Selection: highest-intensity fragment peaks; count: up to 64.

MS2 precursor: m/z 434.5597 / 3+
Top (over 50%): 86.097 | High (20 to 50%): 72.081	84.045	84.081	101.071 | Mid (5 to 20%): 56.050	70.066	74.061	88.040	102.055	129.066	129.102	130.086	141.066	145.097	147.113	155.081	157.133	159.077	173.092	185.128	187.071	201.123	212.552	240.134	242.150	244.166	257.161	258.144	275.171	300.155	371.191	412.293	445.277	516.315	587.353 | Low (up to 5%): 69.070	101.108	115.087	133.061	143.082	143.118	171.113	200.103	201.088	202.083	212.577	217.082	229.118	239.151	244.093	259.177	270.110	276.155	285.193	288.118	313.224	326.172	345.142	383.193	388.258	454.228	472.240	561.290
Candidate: ADIATDQAAGLQK
Chance of being right: 0.99
Modified residues: none
Chemical formula: C54H92N16O21
Theoretical neutral mass: 1300.6623 Da
Bonds covered: 10 of 12
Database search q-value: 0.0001
Protein match: Exopolysaccharide export protein/domain GumC/Wzc1 (GumC) (R53137_KAKDMLNK_00104, A0ABN9YNG7)
Measured neutral mass: 1300.657 Da
Order not fixed by the main ion series: A1-D2, D6-Q7
Fragment matches:
  74.061 y1(2+)
  84.045 Imm-Q-NH3
  84.081 Imm-K-NH3
  86.097 Imm-L/I
  88.040 Imm-D
  101.071 Imm-Q
  101.108 Imm-K
  115.087 int(AA-CO)
  129.066 int(AG)
  129.102 y1-H2O
  130.086 y1-NH3
  143.082 int(AA)
  143.118 int(GL-CO)
  145.097 int(AT-CO)
  147.113 y1
  155.081 int(AT-H2O)
  157.133 int(IA-CO)
  159.077 a2
  171.113 int(GL)
  173.092 int(AT)
  185.128 int(IA)
  187.071 b2
  200.103 int(QA)
  201.123 int(DI-CO)
  217.082 int(TD)
  229.118 int(DI)
  242.150 int(LQ)
  244.093 int(DQ)
  257.161 y2-H2O
  258.144 y2-NH3
  270.110 int(ATD-H2O)
  275.171 y2
  288.118 int(ATD)
  300.155 b3
  345.142 int(TDQ)
  371.191 b4
  388.258 y3
  445.277 y4
  454.228 b5-H2O
  472.240 b5
  516.315 y5
  587.353 y6

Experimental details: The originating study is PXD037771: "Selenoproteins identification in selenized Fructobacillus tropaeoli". Sample origin: Fructobacillus tropaeoli. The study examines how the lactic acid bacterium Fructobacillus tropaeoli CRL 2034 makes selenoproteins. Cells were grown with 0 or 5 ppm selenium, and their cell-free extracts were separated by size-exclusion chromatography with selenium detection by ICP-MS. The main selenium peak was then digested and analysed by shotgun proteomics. Recorded for this sample: strain: CRL 2034; material: cell-free extract; medium: MRSf; time: 24 h growth; extract: size-exclusion chromatography selenium peak fraction, trypsin digest. Protein digestion was performed with trypsin. Setup: Q Exactive HF, HCD.